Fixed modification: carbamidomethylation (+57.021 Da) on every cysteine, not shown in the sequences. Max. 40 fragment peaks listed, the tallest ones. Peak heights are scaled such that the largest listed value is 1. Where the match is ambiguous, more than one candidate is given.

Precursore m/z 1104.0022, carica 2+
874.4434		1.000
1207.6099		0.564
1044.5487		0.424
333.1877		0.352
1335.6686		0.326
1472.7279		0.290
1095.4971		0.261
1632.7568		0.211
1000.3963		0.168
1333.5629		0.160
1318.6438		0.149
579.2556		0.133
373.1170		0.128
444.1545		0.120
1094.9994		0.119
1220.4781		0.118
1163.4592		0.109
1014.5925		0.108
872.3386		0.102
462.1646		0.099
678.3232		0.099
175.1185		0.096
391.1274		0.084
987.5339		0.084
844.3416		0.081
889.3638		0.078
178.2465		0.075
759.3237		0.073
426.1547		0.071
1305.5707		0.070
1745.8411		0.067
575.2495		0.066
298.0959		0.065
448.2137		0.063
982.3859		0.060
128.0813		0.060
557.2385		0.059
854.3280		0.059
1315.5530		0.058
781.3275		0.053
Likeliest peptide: ETCALCHQYGIPVVMDSAR
Confidence in the match: very high
Precursor mass error: -3.2 ppm
Backbone bonds with an ion: 14 of 18
Ion assignments:
y8 874.4434
y11 1207.6099
y10 1044.5487
y3 333.1877
y12 1335.6686
y13 1472.7279
precursor-NH3^2+ 1095.4971
y14 1632.7568
b8 1000.3963
b11 1333.5629
y12-NH3 1318.6438
y5 579.2556
b3-H2O 373.1170
b4-H2O 444.1545
precursor-H2O^2+ 1094.9994
b10 1220.4781
b9 1163.4592
b7 872.3386
b4 462.1646
y6 678.3232
y1 175.1185
b3 391.1274
y9 987.5339
a7 844.3416
internal-CHQ 426.1547
a11 1305.5707
y15 1745.8411
b5 575.2495
internal-CH 298.0959
y4 448.2137
b8-H2O 982.3859
b5-H2O 557.2385
b7-H2O 854.3280
b11-H2O 1315.5530

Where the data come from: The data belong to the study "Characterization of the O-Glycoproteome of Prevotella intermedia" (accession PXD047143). The sample is from Prevotella intermedia ATCC 25611 = DSM 20706. Experimental condition: strain: ATCC 25611. The digesting enzyme was trypsin. Tandem mass spectra were obtained on Orbitrap Fusion Lumos.